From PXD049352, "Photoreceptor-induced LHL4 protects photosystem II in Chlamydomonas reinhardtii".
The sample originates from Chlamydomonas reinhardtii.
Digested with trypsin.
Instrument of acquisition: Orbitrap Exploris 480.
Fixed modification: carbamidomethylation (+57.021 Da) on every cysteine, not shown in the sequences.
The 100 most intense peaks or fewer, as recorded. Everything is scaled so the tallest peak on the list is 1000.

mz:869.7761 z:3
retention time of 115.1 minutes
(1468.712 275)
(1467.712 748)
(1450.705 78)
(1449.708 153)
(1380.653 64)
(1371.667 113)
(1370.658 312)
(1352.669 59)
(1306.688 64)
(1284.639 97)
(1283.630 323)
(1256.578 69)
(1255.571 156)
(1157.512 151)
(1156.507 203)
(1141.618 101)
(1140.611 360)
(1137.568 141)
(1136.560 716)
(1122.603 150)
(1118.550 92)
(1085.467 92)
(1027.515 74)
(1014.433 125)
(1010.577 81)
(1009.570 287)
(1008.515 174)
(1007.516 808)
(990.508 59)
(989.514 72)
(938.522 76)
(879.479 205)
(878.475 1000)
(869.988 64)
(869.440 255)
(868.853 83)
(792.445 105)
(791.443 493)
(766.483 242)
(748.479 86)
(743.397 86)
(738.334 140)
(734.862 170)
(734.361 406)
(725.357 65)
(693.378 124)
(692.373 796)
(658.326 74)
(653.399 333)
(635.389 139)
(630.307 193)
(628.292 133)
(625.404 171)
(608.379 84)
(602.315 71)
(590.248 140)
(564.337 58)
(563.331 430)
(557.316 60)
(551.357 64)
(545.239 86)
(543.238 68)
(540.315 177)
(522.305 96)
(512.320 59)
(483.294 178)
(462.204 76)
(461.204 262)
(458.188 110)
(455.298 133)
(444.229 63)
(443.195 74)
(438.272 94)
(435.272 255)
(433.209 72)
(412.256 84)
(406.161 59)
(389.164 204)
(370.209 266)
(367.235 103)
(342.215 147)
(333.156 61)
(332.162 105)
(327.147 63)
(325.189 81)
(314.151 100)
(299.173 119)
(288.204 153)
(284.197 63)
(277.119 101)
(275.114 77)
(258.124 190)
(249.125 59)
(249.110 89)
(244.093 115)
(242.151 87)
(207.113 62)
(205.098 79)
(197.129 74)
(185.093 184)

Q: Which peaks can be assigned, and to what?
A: 288.204 [y2]; 435.272 [y3]; 563.331 [y4]; 692.373 [y5]; 791.443 [y6]; 878.475 [y7]; 1007.516 [y8]; 1136.560 [y9]; 1283.630 [y10]; 1370.658 [y11]; 1467.712 [y12]; 734.361 [y12 2+]; 242.151 [b3]; 299.173 [b4]; 370.209 [b5]; 483.294 [b6]; 540.315 [b7]; 653.399 [b8]; 766.483 [b9]; 1009.570 [b12]; 1140.611 [b13]; 989.514 [y8-H2O]; 1118.550 [y9-H2O]; 1449.708 [y12-H2O]; 725.357 [y12-H2O 2+]; 522.305 [b7-H2O]; 635.389 [b8-H2O]; 748.479 [b9-H2O]; 1122.603 [b13-H2O]; 1306.688 [b15-H2O]; 342.215 [a5]; 455.298 [a6]; 512.320 [a7]; 625.404 [a8]; 185.093 [internal PS]; 244.093 [internal N(deam)GA]; 249.125 [internal FE-CO]; 277.119 [internal FE]; 284.197 [internal IGL]; 314.151 [internal PSF-H2O]; 332.162 [internal PSF]; 406.161 [internal FEE]; 461.204 [internal PSFE]; 590.248 [internal PSFEE]; 462.204 [internal PSFE iso1]; 564.337 [y4 iso1]; 693.378 [y5 iso1]; 734.862 [y12 2+ iso1]; 792.445 [y6 iso1]; 879.479 [y7 iso1]; 1008.515 [y8 iso1]; 1010.577 [b12 iso1]; 1137.568 [y9 iso1]; 1141.618 [b13 iso1]; 1284.639 [y10 iso1]; 1371.667 [y11 iso1]; 1450.705 [y12-H2O iso1]; 1468.712 [y12 iso1]

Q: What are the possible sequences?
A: AGLGAIGLIN(deam)GAMPSFEESVEQFIR [95%]